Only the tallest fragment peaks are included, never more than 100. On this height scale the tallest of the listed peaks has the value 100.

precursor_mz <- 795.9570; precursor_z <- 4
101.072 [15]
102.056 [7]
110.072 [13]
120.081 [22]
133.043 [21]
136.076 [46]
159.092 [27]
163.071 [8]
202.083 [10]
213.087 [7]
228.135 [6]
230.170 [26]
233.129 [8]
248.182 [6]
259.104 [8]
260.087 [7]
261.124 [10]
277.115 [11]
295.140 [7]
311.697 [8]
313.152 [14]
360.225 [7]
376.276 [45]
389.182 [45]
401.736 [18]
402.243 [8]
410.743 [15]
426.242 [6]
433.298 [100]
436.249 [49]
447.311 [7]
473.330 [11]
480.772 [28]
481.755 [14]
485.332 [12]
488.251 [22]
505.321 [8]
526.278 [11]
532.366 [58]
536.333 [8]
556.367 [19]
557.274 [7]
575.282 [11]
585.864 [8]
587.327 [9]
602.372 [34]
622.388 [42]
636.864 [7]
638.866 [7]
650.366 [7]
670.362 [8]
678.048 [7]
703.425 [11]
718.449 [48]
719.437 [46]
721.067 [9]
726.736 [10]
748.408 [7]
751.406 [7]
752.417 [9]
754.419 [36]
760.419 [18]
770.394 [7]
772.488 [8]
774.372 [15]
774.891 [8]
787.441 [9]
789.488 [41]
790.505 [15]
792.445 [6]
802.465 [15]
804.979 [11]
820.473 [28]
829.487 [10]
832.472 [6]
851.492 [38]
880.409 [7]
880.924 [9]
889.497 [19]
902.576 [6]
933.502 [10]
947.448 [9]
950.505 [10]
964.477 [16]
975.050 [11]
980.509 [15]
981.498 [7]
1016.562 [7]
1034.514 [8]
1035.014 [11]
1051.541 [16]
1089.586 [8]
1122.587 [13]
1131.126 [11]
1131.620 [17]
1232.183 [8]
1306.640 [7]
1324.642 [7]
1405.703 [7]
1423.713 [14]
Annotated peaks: 376.276 is y1 +K[+229.1629], 433.298 is y2 +G, 532.366 is y3 +V, 718.449 is y4 +W, 789.488 is y5 +A, 902.576 is y6 +I, 485.332 is b3 +[+229.1629]-AAL, 622.388 is b4 +H, 311.697 is b4++, 719.437 is b5 +P, 360.225 is b5++, 536.333 is b9++, 585.864 is b10++ +V, 804.979 is b14++, 975.050 is b18++, 650.366 is b18+++, 1089.586 is b20++ +TQ, 726.736 is b20+++, 760.419 is b21+++ +T, 1232.183 is b23++ +IA, 1016.562 is b19-H2O++, 1131.126 is b21-H2O++, 1131.620 is b21-NH3++, 101.072 is imm. Q, 110.072 is imm. H, 159.092 is imm. W, 230.170 is tag ion
Leading candidate: [+229.1629]-AALHPPALAVLSHTPDGATQTIAWVGK[+229.1629] 0.99
Mods: a TMT 6/10/11-plex tag on the N-terminus and a TMT 6/10/11-plex tag on K27; Monoisotopic mass: 3179.7861 Da; Bond coverage: 14 of 26; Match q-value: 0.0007; Protein match: Aminopeptidase-like 1 (Npepl1, A0A8I5Y6D5); Position in protein: 234-260; Precursor neutral mass: 3179.799 Da; Residues the ladder does not order: A1-L3, P6-A9, L11-T14, P15-A18, T19-Q20

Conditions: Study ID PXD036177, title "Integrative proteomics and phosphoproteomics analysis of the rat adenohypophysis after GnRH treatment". Species: Rattus norvegicus. The sample: material: adenohypophysis; multiplexed conditions: negative control and GnRH (gonadorelin) treated. Peptides were produced with trypsin as the protease. Recorded with HCD fragmentation (instrument: Q Exactive HF).